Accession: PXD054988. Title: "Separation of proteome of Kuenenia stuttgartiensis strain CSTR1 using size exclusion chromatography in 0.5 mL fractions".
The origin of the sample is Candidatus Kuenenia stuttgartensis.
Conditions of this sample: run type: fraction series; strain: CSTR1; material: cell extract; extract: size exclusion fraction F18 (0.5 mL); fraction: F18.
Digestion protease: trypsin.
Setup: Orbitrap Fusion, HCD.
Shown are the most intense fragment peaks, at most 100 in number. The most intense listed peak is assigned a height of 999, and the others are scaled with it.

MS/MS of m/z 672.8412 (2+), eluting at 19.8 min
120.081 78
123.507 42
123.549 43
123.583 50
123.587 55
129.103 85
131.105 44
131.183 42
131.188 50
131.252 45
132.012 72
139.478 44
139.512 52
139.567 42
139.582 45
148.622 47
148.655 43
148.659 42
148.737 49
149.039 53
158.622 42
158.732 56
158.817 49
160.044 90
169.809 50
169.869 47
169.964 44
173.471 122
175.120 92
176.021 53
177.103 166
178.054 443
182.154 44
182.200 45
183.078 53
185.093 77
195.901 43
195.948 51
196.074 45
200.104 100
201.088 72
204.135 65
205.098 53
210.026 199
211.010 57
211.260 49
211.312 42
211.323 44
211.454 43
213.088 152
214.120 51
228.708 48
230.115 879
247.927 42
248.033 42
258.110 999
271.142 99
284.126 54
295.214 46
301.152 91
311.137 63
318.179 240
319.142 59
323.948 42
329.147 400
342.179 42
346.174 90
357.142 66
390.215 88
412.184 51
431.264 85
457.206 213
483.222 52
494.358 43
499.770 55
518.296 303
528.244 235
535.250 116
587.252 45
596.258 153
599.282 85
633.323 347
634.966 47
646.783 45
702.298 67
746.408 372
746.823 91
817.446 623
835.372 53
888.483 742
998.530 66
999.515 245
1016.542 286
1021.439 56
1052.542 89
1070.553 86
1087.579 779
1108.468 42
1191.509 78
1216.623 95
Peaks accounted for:
* 258.11 = b2
* 230.12 = a2
* 1087.58 = y11
* 888.48 = y9
* 817.45 = y8
* 329.15 = b3
* 746.41 = y7
* 633.32 = y6
* 518.30 = y5
* 1016.54 = y10
* 999.52 = y10-NH3
* 318.18 = y3
* 528.24 = b5
* 457.21 = b4
* 200.10 = AQ internal
* 271.14 = AQA internal
* 1216.62 = y12
* 301.15 = a3
* 1070.55 = y11-NH3
* 129.10 = y1-H2O
* 599.28 = b6
* 431.26 = y4
* 201.09 = EA internal
* 998.53 = y10-H2O
* 204.14 = y2
* 311.14 = b3-H2O
* 499.77 = y10-H2O 2+
* 183.08 = EA-H2O internal
* 342.18 = AQAA internal
Assignment: [Carbamidomethyl]-AEAQAALDSLNGK, probable
Intensity explained: 62%
Cleavages seen: 11 of 12
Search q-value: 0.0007
Source protein: RNA binding protein (rdb1, Q1PYP7)
Species: Kuenenia stuttgartiensis